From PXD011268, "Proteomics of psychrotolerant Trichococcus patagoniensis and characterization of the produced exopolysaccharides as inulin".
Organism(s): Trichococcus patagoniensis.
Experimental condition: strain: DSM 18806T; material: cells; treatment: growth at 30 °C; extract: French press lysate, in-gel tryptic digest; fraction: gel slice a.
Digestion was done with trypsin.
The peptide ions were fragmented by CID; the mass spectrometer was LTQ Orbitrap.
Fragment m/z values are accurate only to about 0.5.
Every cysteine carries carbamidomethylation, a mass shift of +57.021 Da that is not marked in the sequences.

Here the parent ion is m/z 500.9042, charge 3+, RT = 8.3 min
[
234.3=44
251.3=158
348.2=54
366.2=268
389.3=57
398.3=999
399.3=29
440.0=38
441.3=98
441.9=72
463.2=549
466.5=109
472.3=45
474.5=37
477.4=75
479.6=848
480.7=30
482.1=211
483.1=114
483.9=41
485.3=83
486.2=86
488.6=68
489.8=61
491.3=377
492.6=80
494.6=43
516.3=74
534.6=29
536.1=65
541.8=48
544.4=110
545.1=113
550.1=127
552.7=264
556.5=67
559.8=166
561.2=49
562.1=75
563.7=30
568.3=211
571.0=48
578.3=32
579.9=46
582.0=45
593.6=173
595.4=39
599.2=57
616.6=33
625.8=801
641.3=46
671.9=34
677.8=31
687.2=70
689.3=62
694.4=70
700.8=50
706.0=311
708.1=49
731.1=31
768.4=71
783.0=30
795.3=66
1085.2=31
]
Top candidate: IHDQPDPTKM[Oxidation]M[Oxidation]R
Estimated probability: 0.99
Modifications: oxidation on M10 and oxidation on M11 | Bonds covered: 4 of 11 | Precursor neutral mass: 1499.691 Da | Stretches of unproven order: Q4-D6, P7-R12
Matched peaks:
795.3: y6
398.3: y6^2
568.3: y9^2
625.8: y10^2
694.4: y11^2
463.2: y11^3
251.3: b2
366.2: b3
706.0: b6
348.2: b3-H2O